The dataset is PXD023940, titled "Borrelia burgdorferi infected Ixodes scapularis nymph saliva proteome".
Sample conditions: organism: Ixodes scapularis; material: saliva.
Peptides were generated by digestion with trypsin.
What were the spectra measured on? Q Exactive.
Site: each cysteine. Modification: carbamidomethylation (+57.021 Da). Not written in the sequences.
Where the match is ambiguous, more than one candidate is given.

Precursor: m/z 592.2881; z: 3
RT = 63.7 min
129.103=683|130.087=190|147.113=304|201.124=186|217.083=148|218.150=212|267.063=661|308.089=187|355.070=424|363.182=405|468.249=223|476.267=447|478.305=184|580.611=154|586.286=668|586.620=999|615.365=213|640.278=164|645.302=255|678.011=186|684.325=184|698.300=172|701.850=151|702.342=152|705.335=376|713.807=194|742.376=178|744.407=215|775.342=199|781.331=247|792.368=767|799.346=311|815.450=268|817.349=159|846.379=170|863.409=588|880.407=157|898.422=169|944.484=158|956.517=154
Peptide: EDKLTDEEAEHFLAK [99%]
Chemical formula: C77H119N19O29 | Theoretical neutral mass: 1773.8421 Da | Mass error: +0.2 ppm | Backbone bonds with an ion: 10 of 14 | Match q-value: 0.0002
Peak annotations:
129.103=683 <y1-H2O>|130.087=190 <y1-NH3>|147.113=304 <y1>|201.124=186 <y2-NH3>|217.083=148 <a2>|218.150=212 <y2>|267.063=661 <?>|308.089=187 <?>|355.070=424 <?>|363.182=405 <?>|468.249=223 <b4-H2O>|476.267=447 <?>|478.305=184 <y4>|580.611=154 <?>|586.286=668 <precursor-H2O^3>|586.620=999 <precursor-NH3^3>|615.365=213 <y5>|640.278=164 <b11-H2O^2>|645.302=255 <y11^2>|678.011=186 <?>|684.325=184 <b6-H2O>|698.300=172 <?>|701.850=151 <y12^2>|702.342=152 <b6>|705.335=376 <?>|713.807=194 <b12-H2O^2>|742.376=178 <?>|744.407=215 <y6>|775.342=199 <?>|781.331=247 <?>|792.368=767 <?>|799.346=311 <?>|815.450=268 <y7>|817.349=159 <?>|846.379=170 <?>|863.409=588 <?>|880.407=157 <?>|898.422=169 <?>|944.484=158 <y8>|956.517=154 <?>